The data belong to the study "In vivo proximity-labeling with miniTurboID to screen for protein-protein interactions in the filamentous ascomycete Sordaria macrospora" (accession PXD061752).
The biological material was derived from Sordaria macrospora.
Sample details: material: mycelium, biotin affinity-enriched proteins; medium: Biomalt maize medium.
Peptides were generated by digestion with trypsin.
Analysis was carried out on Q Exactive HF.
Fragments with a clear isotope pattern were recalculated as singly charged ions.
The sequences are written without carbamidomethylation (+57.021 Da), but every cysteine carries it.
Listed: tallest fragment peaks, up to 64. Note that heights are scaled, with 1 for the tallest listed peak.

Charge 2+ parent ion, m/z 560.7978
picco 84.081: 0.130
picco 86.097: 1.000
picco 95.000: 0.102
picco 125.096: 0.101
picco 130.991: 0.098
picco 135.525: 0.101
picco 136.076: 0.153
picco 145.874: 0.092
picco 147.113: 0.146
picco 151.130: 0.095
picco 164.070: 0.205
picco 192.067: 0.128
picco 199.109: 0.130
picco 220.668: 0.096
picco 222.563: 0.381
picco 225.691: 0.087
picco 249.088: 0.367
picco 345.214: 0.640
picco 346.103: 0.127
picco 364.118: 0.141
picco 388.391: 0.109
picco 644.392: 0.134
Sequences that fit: {"[+27.9949]-YGDLSVLPTK": "80%"}
Measured neutral mass: 1119.581 Da
Matched peaks: [(84.081, "immonium K-NH3"), (86.097, "immonium L/I"), (136.076, "immonium Y"), (147.113, "y1"), (164.070, "a1"), (192.067, "b1"), (199.109, "int(PT)"), (249.088, "b2"), (345.214, "y3"), (346.103, "b3-H2O"), (364.118, "b3"), (644.392, "y6")]